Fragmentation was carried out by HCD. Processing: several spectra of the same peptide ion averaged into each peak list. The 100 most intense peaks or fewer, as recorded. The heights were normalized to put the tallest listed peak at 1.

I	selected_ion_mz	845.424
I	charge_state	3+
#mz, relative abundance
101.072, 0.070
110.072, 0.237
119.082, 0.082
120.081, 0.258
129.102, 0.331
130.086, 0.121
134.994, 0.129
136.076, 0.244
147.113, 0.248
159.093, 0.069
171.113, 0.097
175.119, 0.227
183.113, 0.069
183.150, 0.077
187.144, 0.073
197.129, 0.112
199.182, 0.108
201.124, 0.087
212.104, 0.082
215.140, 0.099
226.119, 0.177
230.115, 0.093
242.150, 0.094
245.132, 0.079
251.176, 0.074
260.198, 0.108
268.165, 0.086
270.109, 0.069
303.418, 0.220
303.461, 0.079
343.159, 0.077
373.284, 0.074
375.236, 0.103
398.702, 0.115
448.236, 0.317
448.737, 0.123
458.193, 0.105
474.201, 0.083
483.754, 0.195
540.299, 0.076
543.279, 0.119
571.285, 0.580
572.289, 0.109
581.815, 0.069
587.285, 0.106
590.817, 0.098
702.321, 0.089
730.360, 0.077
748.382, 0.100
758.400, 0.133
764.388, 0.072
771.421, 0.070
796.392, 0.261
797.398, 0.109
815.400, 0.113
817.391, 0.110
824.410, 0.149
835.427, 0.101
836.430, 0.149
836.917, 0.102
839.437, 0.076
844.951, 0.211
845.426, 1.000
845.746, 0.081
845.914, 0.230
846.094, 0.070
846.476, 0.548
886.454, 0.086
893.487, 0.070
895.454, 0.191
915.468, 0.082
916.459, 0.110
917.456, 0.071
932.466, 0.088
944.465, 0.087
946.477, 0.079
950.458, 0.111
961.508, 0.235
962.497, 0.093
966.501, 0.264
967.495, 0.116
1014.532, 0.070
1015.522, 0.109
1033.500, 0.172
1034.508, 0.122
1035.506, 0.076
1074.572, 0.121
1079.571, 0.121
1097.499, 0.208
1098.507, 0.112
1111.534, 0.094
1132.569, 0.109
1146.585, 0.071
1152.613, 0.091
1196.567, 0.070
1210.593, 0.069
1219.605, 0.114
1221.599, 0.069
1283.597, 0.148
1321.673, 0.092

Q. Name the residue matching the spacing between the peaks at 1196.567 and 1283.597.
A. Difference 87.030, in line with serine (S) (residue mass 87.032).

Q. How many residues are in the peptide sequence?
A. 23 residues.

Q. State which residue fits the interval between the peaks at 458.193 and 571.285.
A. The residue mass of leucine or isoleucine (L/I) is 113.084, which matches the gap of 113.092.

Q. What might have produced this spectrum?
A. RDDAIPQVALTASVM[Oxidation]DAM[Oxidation]LELSR
Estimated probability: 0.99

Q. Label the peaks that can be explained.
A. 101.072 -> immonium Q, 175.119 -> y1, 245.132 -> y2-NH3, 375.236 -> y3, 398.702 -> b7++, 448.236 -> b8++, 448.737 -> b8++ 13C, 458.193 -> b4, 483.754 -> b9++, 540.299 -> b10++, 571.285 -> b5, 572.289 -> b5 13C, 581.815 -> b11-H2O++, 590.817 -> b11++, 764.388 -> y6, 796.392 -> b7, 797.398 -> b7 13C, 835.427 -> y7, 839.437 -> prec-H2O+++, 845.426 -> prec+++, 845.746 -> prec+++ 13C, 846.094 -> prec+++ 13C2, 886.454 -> y8-CH4SO, 895.454 -> b8, 932.466 -> y8-H2O, 950.458 -> y8, 966.501 -> b9, 967.495 -> b9 13C, 1033.500 -> y9-CH4SO, 1034.508 -> y9-CH4SO 13C, 1035.506 -> y9-CH4SO 13C2, 1074.572 -> y20++, 1079.571 -> b10, 1097.499 -> y9, 1098.507 -> y9 13C, 1132.569 -> y10-CH4SO, 1196.567 -> y10, 1219.605 -> y11-CH4SO, 1283.597 -> y11, 1321.673 -> b13-NH3